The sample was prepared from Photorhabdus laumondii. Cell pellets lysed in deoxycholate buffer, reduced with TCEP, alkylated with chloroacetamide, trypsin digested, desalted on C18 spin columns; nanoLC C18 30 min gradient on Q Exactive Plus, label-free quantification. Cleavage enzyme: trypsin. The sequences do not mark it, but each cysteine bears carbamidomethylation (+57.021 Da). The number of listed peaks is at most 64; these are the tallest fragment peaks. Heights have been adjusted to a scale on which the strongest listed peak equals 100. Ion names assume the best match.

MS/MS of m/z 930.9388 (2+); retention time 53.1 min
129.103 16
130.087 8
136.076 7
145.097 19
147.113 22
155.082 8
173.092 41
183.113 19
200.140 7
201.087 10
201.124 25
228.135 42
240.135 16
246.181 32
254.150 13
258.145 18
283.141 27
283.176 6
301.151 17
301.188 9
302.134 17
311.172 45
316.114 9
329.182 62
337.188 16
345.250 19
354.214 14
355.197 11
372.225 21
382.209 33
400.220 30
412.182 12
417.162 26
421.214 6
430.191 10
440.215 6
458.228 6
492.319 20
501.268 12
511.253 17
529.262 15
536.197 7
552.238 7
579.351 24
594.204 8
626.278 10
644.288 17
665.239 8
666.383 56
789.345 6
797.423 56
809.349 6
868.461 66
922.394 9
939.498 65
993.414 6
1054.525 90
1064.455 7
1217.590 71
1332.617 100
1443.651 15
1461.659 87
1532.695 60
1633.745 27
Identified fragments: 129.103 is y1-H2O | 130.087 is y1-NH3 | 136.076 is imm Y | 145.097 is internal TA-CO | 147.113 is y1 | 155.082 is internal TA-H2O | 173.092 is internal TA | 183.113 is internal VT-H2O | 200.140 is a3 | 201.087 is internal AE | 201.124 is internal VT | 228.135 is b3 | 240.135 is internal GVT-H2O | 246.181 is y2 | 258.145 is internal GVT | 301.188 is a4 | 302.134 is internal TAE | 311.172 is b4-H2O | 316.114 is internal AED | 329.182 is b4 | 345.250 is y3 | 372.225 is a5 | 382.209 is b5-H2O | 400.220 is b5 | 417.162 is internal TAED | 421.214 is internal SSFV | 492.319 is y4 | 501.268 is a6 | 511.253 is b6-H2O | 529.262 is b6 | 579.351 is y5 | 626.278 is b7-H2O | 644.288 is b7 | 666.383 is y6 | 789.345 is b8-H2O | 797.423 is y7 | 868.461 is y8 | 939.498 is y9 | 993.414 is b10 | 1054.525 is y10 | 1064.455 is b11 | 1217.590 is y11 | 1332.617 is y12 | 1443.651 is y13-H2O | 1461.659 is y13 | 1532.695 is y14 | 1633.745 is y15
Candidates, best first: {"AGVTAEDYDAAMSSFVVK": 0.99}
Modified residues: none
Chemical formula: C81H125N19O29S
Calculated mass: 1859.8611 Da
Intensity explained: 88%
Cleavages seen: 15 of 17
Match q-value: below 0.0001
Protein: Thiol:disulfide interchange protein (dsbA, A0A6L9JK43)
Location: 133-150
Neutral mass: 1859.863 Da
Stretches of unproven order: A1-V3